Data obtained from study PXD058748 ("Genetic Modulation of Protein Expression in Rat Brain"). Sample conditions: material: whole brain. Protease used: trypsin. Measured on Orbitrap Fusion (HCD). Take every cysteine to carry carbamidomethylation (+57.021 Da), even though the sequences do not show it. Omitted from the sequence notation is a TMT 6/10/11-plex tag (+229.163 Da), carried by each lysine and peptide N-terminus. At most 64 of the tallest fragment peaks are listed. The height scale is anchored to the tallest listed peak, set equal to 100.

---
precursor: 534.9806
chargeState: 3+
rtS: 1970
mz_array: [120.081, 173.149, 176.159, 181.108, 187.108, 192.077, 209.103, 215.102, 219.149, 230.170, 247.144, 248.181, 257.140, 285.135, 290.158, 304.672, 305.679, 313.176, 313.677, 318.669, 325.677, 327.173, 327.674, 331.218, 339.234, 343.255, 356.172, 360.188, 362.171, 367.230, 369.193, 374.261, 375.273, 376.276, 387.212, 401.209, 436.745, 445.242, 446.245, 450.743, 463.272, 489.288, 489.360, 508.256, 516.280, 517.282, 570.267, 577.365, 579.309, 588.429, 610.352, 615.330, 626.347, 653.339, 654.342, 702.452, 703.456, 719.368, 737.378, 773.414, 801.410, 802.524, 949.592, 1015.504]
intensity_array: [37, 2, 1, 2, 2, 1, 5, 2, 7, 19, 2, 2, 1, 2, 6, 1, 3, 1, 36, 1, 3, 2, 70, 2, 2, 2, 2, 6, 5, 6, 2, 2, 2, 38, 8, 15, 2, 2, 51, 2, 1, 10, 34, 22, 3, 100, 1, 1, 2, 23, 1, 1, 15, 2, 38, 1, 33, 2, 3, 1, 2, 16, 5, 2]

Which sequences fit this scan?
TDAHFVDVIK
Chance of being right: 0.99
Other contenders: none found

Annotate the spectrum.
120.08: imm. F
181.11: internal AH-CO
187.11: internal VD-CO
209.10: internal AH
215.10: internal VD
219.15: internal FV-CO
230.17: whole tag
247.14: internal FV
257.14: internal HF-CO
285.14: internal HF
318.67: b4-H2O^2+
327.67: b4^2+
331.22: b1
356.17: internal AHF
362.17: internal FVD
376.28: y1
401.21: b5^2+
446.25: b2
450.74: b6^2+
489.29: a3
489.36: y2
508.26: b7^2+
517.28: b3
588.43: y3
626.35: a4
654.34: b4
703.46: y4
773.41: a5
801.41: b5
802.52: y5
949.59: y6
1015.50: b7

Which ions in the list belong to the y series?
y1, y2, y3, y4, y5 and y6.